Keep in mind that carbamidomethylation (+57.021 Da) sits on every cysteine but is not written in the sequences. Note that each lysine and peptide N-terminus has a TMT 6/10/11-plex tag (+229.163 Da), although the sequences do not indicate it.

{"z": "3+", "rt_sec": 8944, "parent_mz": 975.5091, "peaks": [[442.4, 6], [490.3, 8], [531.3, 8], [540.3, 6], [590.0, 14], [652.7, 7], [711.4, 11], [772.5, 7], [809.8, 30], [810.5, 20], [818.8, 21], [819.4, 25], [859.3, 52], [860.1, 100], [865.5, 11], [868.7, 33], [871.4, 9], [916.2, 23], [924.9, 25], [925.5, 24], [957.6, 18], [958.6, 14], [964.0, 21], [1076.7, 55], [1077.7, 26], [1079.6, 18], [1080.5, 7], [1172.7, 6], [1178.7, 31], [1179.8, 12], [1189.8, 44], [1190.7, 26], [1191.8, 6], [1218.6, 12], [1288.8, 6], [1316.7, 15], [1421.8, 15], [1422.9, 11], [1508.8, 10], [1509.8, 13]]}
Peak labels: 490.3 -> y4+; 1076.7 -> y10+; 1189.8 -> y11+ +L; 1288.8 -> y12+ +V; 865.5 -> b6+; 1079.6 -> b8+ +TI; 540.3 -> b8++; 1178.7 -> b9+ +V; 590.0 -> b9++; 1421.8 -> b12+ +SGV; 711.4 -> b12++; 868.7 -> b15++ +NTV; 924.9 -> b16++ +L; 1218.6 -> b22++; 957.6 -> y9-H2O+; 1172.7 -> y11-NH3+; 859.3 -> b15-H2O++; 916.2 -> b16-H2O++; 958.6 -> y9-H2O+ M+1; 1077.7 -> y10+ M+1; 1080.5 -> b8+ M+1; 1179.8 -> b9+ M+1; 1190.7 -> y11+ M+1; 1422.9 -> b12+ M+1
Call: TGECGMTIVSGVNTVLTPSGMITLTR [90%]
Precursor mass error: +1.2 ppm
Explained intensity: 60%
Backbone bonds with an ion: 8 of 25
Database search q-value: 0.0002
Protein match: 6-deoxyerythronolide-B synthase EryA1 (PAPYR_2110, A0ABQ8UUU9)
Protein positions: 2615-2640
Protein's organism: Paratrimastix pyriformis

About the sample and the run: The sample under study is from Paratrimastix pyriformis. Conditions of this sample: material: cells; tmt channels: differential centrifugation subcellular fractions (LOPIT). Cleaved with trypsin. Peptides were fragmented with CID and the spectra were recorded on Orbitrap Fusion. Fragment tolerance: 0.5 m/z.